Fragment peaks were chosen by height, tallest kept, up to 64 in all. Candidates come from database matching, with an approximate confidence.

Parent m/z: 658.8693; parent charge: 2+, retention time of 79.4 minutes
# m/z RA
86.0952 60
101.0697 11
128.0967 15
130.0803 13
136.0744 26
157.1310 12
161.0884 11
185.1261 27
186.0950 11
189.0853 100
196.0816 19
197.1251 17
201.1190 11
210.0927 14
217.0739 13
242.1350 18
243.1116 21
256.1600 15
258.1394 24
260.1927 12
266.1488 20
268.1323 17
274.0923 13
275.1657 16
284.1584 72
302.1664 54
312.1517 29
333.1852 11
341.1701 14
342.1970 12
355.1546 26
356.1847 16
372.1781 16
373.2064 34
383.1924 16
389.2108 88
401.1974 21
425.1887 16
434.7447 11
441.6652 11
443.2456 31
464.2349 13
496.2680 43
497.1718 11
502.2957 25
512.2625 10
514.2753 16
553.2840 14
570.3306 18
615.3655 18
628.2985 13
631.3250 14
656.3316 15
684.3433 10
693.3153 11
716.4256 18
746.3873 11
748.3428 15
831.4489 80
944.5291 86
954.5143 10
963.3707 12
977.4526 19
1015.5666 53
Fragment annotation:
275.1657 → y2 +QK
389.2108 → y3 +N
502.2957 → y4 +L
716.4256 → y6 +TI
831.4489 → y7 +D
944.5291 → y8 +L
1015.5666 → y9 +A
189.0853 → b2 +TS
302.1664 → b3 +I
373.2064 → b4 +A
258.1394 → y2-NH3
372.1781 → y3-NH3
284.1584 → b3-H2O
684.3433 → b7-H2O
161.0884 → a2
157.1310 → int(IA-CO)
185.1261 → int(IA)
401.1974 → int(ALDT)
443.2456 → int(LDTI)
86.0952 → imm. L/I
101.0697 → imm. Q
Potential peptides:
1. TSIALDTILNQK, 80%
2. TSIALDTIINQK, 20%
I/L variants: identical fragment masses.
Precursor neutral mass: 1315.724 Da

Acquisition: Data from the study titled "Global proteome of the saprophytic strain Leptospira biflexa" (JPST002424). The study catalogues the global proteome of the saprophytic spirochete Leptospira biflexa serovar Patoc strain Patoc 1 (Paris). It compares the proteome with that of pathogenic Leptospira interrogans by orthology analysis. The runs are gel sections of SDS-PAGE lanes of L. biflexa protein samples. The sample: organism: Leptospira biflexa; strain: serovar Patoc strain Patoc 1 (Paris); fraction: gel section 5. The protease used was trypsin. Which instrument? Q Exactive.